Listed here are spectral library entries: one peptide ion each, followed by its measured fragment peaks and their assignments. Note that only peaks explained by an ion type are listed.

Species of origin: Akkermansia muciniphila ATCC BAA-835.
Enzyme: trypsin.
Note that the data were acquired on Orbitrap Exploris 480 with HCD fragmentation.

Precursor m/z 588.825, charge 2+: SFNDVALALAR
120.081   216 (immonium F) | 175.119   285 (y1) | 207.113   786 (a2) | 230.077   114 (int(ND)) | 235.107   221 (b2) | 329.146   60 (int(NDV)) | 349.147   45 (b3) | 359.243   67 (y3)
430.277   181 (y4) | 464.178   163 (b4) | 543.363   299 (y5) | 614.399   1000 (y6) | 713.468   350 (y7) | 828.494   345 (y8) | 925.511   98 (y9-NH3) | 942.537   642 (y9)
Conf.: confident, 99%

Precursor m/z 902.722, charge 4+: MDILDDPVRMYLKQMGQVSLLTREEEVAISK
104.053   408 (immonium M) | 129.102   855 (y1-H2O) | 136.076   123 (immonium Y) | 147.113   323 (y1) | 201.123   105 (y4-NH3++) | 216.135   176 (y2-H2O) | 219.080   155 (a2) | 234.145   933 (y2)
247.075   1000 (b2) | 342.202   107 (int(DIL)) | 347.230   228 (y3) | 360.159   958 (b3) | 418.266   210 (y4) | 473.242   129 (b4) | 517.336   118 (y5) | 588.270   141 (b5)
703.298   209 (b6) | 716.055   218 (y19+++) | 737.908   224 (y13++) | 787.446   195 (y14++) | 841.206   359 (y29++++) | 841.454   734 (y29++++ M+1) | 841.705   697 (y29++++ M+2) | 859.939   378 (b14++)
879.984   846 (y16++) | 898.219   108 (precursor-H2O++++) | 898.469   492 (precursor-NH3++++) | 898.718   567 (precursor-NH3++++ M+1) | 925.456   207 (b15++) | 945.503   819 (y17++) | 969.195   668 (y25+++) | 1000.520   105 (y18-H2O++)
1001.025   251 (y18-NH3++) | 1007.540   372 (y26+++) | 1009.535   947 (y18++) | 1045.882   900 (y27+++) | 1064.209   180 (b27+++) | 1073.586   324 (y19++) | 1083.577   745 (y28+++) | 1087.891   257 (b28+++)
1121.267   320 (y29+++) | 1130.126   108 (y20++) | 1130.628   169 (y20++ M+1) | 1159.609   341 (y30+++) | 1186.572   125 (b10) | 1349.624   211 (b11) | 1462.711   340 (b12)
Conf.: confident, 99%

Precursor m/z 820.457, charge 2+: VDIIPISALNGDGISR
175.119   48 (y1) | 183.149   196 (int(IP-CO)) | 211.144   178 (int(IP)) | 215.103   80 (b2) | 298.177   28 (int(PIS)) | 300.191   57 (a3) | 328.187   500 (b3) | 369.211   25 (int(PISA))
413.275   56 (a4) | 432.256   118 (y4) | 441.270   51 (b4) | 600.322   196 (y12++) | 604.307   43 (y6) | 656.862   25 (y13++) | 657.370   29 (y13++ M+1) | 718.347   93 (y7)
831.431   82 (y8) | 902.469   81 (y9) | 989.508   238 (y10) | 1102.590   59 (y11) | 1181.624   25 (y12-H2O) | 1182.615   31 (y12-NH3) | 1199.639   1000 (y12) | 1312.730   30 (y13)
Conf.: confident, 99%

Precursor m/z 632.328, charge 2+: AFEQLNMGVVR
101.071   57 (immonium Q) | 102.055   77 (immonium E) | 120.081   397 (immonium F) | 175.119   320 (y1) | 191.118   798 (a2) | 219.113   464 (b2) | 240.098   160 (int(EQ-H2O)) | 258.108   154 (int(EQ))
274.187   128 (y2) | 277.118   99 (int(FE)) | 348.155   156 (b3) | 405.178   55 (int(FEQ)) | 430.277   424 (y4) | 476.213   110 (b4) | 514.765   55 (y9-NH3++) | 561.316   295 (y5)
658.332   109 (y6-NH3) | 675.361   1000 (y6) | 788.445   832 (y7) | 899.479   150 (y8-NH3) | 916.505   656 (y8) | 1027.534   117 (y9-H2O) | 1028.525   128 (y9-NH3) | 1045.547   671 (y9)
Conf.: confident, 99%

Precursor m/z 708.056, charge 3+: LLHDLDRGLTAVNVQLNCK
101.071   113 (immonium Q) | 110.071   279 (immonium H) | 129.102   138 (y1-H2O) | 147.113   76 (y1) | 199.180   225 (a2) | 227.175   69 (b2) | 250.121   141 (y2) | 253.093   74 (int(HD))
364.166   141 (y3) | 364.235   166 (b3) | 423.241   430 (b7-H2O++) | 477.249   129 (y4) | 567.817   113 (b10++) | 594.326   77 (b11-H2O++) | 603.337   161 (b11++) | 605.304   103 (y5)
632.663   1000 (y17+++) | 652.868   96 (b12++) | 670.360   140 (y18+++) | 702.381   79 (precursor-NH3+++) | 704.374   92 (y6) | 709.889   188 (b13++) | 818.420   219 (y7) | 822.449   156 (y15++)
845.474   392 (b7-H2O) | 879.964   466 (y16++) | 917.493   118 (y8) | 939.992   65 (y17-NH3++) | 948.493   369 (y17++) | 988.523   67 (y9) | 996.031   62 (y18-H2O++) | 1089.578   62 (y10)
1205.660   146 (b11)
Conf.: confident, 99%